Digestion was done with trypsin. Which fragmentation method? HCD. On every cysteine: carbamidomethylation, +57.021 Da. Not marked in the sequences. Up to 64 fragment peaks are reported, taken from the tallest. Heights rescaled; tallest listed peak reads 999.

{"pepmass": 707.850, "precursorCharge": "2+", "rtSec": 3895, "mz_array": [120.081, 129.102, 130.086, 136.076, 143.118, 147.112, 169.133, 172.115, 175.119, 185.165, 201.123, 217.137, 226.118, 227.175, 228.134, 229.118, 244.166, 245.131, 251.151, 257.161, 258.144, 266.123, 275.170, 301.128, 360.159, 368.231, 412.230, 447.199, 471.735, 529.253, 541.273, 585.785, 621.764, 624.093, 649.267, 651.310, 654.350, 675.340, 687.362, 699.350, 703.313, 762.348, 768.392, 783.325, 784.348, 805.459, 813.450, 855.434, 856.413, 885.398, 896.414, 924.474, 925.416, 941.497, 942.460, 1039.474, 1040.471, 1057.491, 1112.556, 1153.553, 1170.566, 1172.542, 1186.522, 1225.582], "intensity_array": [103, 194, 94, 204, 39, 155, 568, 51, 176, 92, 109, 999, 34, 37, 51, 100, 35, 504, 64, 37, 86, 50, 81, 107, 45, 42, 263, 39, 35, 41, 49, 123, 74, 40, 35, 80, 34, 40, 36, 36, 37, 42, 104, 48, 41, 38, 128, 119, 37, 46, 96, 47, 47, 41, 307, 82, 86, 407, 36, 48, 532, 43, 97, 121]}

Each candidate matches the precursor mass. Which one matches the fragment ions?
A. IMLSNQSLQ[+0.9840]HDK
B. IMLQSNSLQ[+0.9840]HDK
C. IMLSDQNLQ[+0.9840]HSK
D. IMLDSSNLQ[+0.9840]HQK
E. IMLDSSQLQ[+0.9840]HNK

Answer: D
Count of matched b and y ions: 10 for A, 9 for B, 8 for C, 15 for D and 11 for E.

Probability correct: 0.99
Fragment assignments: {"217.137": "a2", "1170.566": "y10", "245.131": "b2", "1057.491": "y9", "942.460": "y8", "412.230": "y3", "129.102": "y1-18", "147.112": "y1", "585.785": "y10^2+", "855.434": "y7", "201.123": "LD-28 internal", "768.392": "y6", "229.118": "LD internal", "130.086": "y1-17", "258.144": "y2-17", "1040.471": "y9-17", "1039.474": "y9-18", "275.170": "y2", "651.310": "y11^2+", "228.134": "NL internal", "266.123": "HQ internal", "541.273": "y4", "1153.553": "y10-17", "360.159": "MLD internal", "529.253": "y9^2+", "856.413": "b8-18", "257.161": "y2-18", "699.350": "prec-17^2+", "471.735": "y8^2+", "654.350": "y5"}